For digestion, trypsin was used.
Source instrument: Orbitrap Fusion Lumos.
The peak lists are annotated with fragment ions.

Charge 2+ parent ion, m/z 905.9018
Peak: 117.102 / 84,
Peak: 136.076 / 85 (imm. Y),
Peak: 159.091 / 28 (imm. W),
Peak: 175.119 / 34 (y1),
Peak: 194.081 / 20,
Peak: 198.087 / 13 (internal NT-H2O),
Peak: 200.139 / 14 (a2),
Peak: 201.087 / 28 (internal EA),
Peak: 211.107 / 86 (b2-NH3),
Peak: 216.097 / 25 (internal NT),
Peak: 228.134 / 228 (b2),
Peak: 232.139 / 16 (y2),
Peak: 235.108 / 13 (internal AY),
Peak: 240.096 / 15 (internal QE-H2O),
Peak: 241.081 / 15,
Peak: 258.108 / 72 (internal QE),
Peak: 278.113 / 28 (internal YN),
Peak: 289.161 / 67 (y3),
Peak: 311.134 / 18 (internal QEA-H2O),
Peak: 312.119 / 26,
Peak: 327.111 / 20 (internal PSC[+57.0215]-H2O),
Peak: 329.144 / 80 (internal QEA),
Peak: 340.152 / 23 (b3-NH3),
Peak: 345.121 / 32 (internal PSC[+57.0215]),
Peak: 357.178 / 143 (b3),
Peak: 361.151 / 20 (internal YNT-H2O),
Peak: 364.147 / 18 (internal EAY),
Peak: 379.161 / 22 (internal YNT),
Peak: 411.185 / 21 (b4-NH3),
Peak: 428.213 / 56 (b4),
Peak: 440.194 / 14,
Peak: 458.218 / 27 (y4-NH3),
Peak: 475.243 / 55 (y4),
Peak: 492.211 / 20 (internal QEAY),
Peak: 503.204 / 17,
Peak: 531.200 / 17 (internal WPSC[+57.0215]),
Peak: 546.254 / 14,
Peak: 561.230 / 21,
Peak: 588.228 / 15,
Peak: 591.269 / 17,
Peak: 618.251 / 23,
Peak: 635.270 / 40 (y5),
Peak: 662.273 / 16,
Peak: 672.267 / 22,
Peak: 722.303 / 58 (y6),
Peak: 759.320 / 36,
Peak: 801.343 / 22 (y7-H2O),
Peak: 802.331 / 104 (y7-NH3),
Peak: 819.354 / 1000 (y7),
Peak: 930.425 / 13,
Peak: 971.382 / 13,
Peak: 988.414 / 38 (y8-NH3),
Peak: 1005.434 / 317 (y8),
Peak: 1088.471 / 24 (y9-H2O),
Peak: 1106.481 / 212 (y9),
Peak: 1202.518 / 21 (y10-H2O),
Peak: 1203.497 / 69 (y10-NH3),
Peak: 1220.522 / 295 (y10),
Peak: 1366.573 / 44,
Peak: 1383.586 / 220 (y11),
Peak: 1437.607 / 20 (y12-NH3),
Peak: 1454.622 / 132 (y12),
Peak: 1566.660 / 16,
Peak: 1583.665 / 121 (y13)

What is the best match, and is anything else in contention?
{"VQEAYNTWPSC[+57.0215]WGGR": 0.99}

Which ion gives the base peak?
mz=819.354; ion=y7; description=the last 7 residues (PSCWGGR), charge 1+